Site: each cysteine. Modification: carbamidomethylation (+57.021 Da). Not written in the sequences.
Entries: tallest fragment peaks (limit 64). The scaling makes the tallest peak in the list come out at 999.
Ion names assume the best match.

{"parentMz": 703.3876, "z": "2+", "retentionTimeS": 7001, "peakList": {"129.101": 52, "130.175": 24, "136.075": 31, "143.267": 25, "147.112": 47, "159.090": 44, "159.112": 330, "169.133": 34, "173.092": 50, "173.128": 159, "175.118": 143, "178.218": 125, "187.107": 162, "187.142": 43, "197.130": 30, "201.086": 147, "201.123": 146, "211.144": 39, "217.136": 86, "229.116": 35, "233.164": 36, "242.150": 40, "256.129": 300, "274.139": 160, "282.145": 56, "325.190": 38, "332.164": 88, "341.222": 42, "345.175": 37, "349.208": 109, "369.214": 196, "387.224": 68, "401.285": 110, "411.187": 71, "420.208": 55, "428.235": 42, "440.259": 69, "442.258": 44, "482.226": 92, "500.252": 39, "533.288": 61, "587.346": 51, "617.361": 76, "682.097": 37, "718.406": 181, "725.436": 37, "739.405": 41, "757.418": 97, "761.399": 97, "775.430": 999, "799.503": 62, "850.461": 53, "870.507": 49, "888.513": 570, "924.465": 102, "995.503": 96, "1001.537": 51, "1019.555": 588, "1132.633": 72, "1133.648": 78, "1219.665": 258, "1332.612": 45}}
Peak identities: 175.118 y1 +R, 401.285 y3 +LL, 617.361 y5 +TD, 718.406 y6 +T, 775.430 y7 +G, 888.513 y8 +L, 1019.555 y9 +M, 1132.633 y10 +I, 1219.665 y11 +S, 187.107 b2 +SV, 274.139 b3 +S, 387.224 b4 +I, 757.418 y7-H2O, 870.507 y8-H2O, 1001.537 y9-H2O, 256.129 b3-H2O, 369.214 b4-H2O, 500.252 b5-H2O, 159.112 a2, 173.128 internal SI-CO, 201.123 internal SI, 229.116 internal DL, 332.164 internal SIM
Top hit: SVSIMLGTTDLLR, very high
Calculated mass: 1404.7647 Da
Intensity explained: 68%
Backbone bonds with an ion: 9 of 12
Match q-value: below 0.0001
Organism: Homo sapiens

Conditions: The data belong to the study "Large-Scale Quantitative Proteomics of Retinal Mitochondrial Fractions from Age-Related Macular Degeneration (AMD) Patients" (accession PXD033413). The analysed material came from Homo sapiens. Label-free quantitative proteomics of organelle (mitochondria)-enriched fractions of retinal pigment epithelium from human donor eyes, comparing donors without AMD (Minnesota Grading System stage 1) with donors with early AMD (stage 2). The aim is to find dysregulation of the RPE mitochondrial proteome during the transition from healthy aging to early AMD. Experimental condition: material: retinal pigment epithelium, organelle-enriched fraction; clinical group: early AMD (Minnesota Grading System stage 2). The digestion used trypsin. Measured on Orbitrap Fusion Lumos.